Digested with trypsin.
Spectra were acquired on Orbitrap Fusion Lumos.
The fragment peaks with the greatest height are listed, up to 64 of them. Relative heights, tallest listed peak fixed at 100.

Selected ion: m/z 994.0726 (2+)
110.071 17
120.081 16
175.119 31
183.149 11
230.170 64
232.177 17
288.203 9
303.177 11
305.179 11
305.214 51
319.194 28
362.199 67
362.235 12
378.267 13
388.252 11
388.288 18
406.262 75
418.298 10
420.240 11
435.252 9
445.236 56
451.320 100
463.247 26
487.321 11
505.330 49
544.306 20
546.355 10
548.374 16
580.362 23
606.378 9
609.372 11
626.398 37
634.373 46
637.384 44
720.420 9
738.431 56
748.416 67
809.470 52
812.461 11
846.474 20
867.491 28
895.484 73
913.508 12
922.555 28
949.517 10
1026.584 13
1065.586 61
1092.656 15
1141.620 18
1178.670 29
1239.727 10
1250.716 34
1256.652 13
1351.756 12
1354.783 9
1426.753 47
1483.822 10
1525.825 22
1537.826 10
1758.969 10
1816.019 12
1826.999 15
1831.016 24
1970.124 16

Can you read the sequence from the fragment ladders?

The precursor's neutral mass is 1986.131 Da, given m/z 994.0726 and charge 2+.

y ions read from the C-terminal end; the starting point is water plus a proton (19.018):
y1 451.320: +432.302 = K(+304.21)
y2 580.362: +129.042 = E
y3 637.384: +57.022 = G
y4 738.431: +101.047 = T
y5 809.470: +71.039 = A
y6 922.555: +113.085 = L/I
y8 1092.656: +170.101 = a gap consistent with A + V, or G + L/I
y9 1239.727: +147.071 = F
MH+ exceeds the last y ion by 747.41, corresponding to an unassigned stretch

Stepping through the b ions from the N-terminus, beginning from a proton (1.007):
b1 406.262: +405.255 = T with the terminal +304.21
b2 505.330: +99.068 = V
b3 634.373: +129.043 = E
b4 748.416: +114.043 = N
b5 895.484: +147.068 = F
b7 1065.586: +170.102 = a gap consistent with A + V, or G + L/I
b8 1178.670: +113.084 = L/I

What the steps support is [+304.2071]-TVENF[gap 170.102]LATGEK[+304.2071]; they leave the rest open. L stands for leucine or isoleucine, which have the same mass.

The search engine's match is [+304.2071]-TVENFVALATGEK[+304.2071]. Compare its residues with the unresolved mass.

170.102: VA, 170.106 by calculation
Total: 1986.128 Da calculated, 1986.131 Da from the precursor.

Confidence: high
Labelled peaks:
120.081	imm(F)
305.214	tag ion
378.267	a1
406.262	b1
451.320	y1
487.321	b2-H2O
505.330	b2
580.362	y2
606.378	a3
634.373	b3
637.384	y3
720.420	y4-H2O
738.431	y4
748.416	b4
809.470	y5
867.491	a5
895.484	b5
922.555	y6
1065.586	b7
1092.656	y8
1178.670	b8
1239.727	y9